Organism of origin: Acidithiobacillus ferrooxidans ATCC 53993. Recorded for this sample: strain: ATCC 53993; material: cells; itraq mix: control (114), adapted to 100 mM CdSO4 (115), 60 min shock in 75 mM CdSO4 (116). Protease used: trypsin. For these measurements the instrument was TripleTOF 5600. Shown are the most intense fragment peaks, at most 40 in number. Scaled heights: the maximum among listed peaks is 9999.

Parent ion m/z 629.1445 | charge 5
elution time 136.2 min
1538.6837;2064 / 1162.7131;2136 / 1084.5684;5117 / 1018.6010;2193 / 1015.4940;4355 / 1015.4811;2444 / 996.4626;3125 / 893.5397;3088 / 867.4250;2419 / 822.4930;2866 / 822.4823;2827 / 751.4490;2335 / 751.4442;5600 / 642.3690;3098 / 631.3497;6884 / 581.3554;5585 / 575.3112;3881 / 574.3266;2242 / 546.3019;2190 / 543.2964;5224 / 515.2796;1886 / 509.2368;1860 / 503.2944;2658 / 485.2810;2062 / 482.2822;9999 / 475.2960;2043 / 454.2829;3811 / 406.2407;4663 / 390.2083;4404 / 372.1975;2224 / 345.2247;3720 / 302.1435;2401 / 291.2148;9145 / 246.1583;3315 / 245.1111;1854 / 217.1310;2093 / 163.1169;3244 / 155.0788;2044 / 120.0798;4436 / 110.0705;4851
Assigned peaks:
m/z 291.2148: y1
m/z 372.1975: b3-H2O
m/z 390.2083: b3
m/z 406.2407: y2
m/z 475.2960: a4
m/z 485.2810: b4-H2O
m/z 503.2944: b4
m/z 574.3266: b5
m/z 631.3497: b6
m/z 1162.7131: y6
Proposed sequence: (itraq4)-ASSIAGLM(ox)ITTEAMVTELPK(itraq4)K(itraq4)DDK(itraq4) [55%]; else (itraq4)-ASSIAGLMITTEAM(ox)VTELPK(itraq4)K(itraq4)DDK(itraq4) [35%]
The fragments leave the site open.
Protein match: Chaperonin GroEL (groEL, B5EN19)
Position in protein: 507-530
Neutral mass: 3140.686 Da